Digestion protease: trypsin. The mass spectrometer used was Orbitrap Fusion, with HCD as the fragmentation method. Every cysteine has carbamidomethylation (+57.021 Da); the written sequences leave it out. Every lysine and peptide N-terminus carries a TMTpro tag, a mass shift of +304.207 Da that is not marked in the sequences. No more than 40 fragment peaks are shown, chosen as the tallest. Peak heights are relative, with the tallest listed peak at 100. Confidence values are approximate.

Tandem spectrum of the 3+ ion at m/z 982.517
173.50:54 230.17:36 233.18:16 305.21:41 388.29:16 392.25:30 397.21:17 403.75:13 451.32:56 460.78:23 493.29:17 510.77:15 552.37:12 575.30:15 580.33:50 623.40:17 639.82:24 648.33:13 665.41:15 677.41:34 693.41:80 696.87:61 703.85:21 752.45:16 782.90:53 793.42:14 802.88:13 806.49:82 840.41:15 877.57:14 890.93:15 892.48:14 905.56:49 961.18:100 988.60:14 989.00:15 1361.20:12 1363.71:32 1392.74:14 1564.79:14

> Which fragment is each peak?
y1 = 451.32 | y3 = 677.41 | y5^2 = 460.78 | y10 = 1392.74 | y10^2 = 696.87 | y12 = 1564.79 | y12^2 = 782.90 | y13^2 = 840.41 | y14^2 = 890.93 | b1 = 392.25 | b2 = 493.29 | b3 = 580.33 | b4 = 693.41 | b5 = 806.49 | b6 = 905.56 | b7-64 = 988.60 | a4 = 665.41 | a6 = 877.57 | precursor-64^3 = 961.18 | cleaved tag = 305.21

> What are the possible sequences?
1. STSILVM[Oxidation]LTDGDANTGESRPEK [very high, 99%]

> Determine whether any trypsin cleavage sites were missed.
Zero missed sites.

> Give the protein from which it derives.
Inter-alpha-trypsin inhibitor heavy chain H3 (Itih3, Q63416), residues 386 to 407.

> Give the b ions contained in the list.
b1, b2, b3, b4, b5 and b6.